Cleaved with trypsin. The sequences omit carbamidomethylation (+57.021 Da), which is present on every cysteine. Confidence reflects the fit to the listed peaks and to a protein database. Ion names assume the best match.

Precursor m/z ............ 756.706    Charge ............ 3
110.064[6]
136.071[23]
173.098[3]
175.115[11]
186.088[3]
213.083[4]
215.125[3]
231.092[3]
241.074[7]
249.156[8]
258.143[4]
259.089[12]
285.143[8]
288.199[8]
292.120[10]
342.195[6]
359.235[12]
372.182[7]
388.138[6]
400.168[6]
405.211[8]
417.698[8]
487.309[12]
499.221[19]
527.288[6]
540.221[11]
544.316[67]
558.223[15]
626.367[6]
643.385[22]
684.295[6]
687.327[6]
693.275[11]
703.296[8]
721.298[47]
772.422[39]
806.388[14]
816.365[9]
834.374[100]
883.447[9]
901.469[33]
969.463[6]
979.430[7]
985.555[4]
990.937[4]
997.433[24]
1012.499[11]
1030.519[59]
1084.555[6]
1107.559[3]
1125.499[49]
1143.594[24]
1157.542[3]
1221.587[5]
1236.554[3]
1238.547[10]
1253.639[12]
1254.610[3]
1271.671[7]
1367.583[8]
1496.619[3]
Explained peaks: 175.115 = y1 +R | 288.199 = y2 +I | 359.235 = y3 +A | 487.309 = y4 +Q | 544.316 = y5 +G | 643.385 = y6 +V | 772.422 = y7 +E | 901.469 = y8 +E | 1030.519 = y9 +E | 1143.594 = y10 +I | 1271.671 = y11 +Q | 285.143 = b2 +HF | 400.168 = b3 +D | 558.223 = b5 +SA | 721.298 = b6 +Y | 834.374 = b7 +L | 417.698 = b7++ | 997.433 = b8 +Y | 499.221 = b8++ | 1125.499 = b9 +Q | 1238.547 = b10 +I | 1367.583 = b11 +E | 684.295 = b11++ | 1496.619 = b12 +E | 990.937 = b17++ | 527.288 = y5-NH3 | 626.367 = y6-NH3 | 883.447 = y8-H2O | 1012.499 = y9-H2O | 1253.639 = y11-H2O | 1254.610 = y11-NH3 | 540.221 = b5-H2O | 703.296 = b6-H2O | 816.365 = b7-H2O | 979.430 = b8-H2O | 1221.587 = b10-NH3 | 806.388 = a7 | 186.088 = int. GQ | 231.092 = int. EE-CO | 259.089 = int. EE | 388.138 = int. EEE | 405.211 = int. LYQ
Best candidate: HFDSAYLYQIEEEVGQAIR 99%
Modified residues: none
Formula: C102H150N26O33
Matched intensity: 86%
Order not shown by the fragments: H1-F2, S4-A5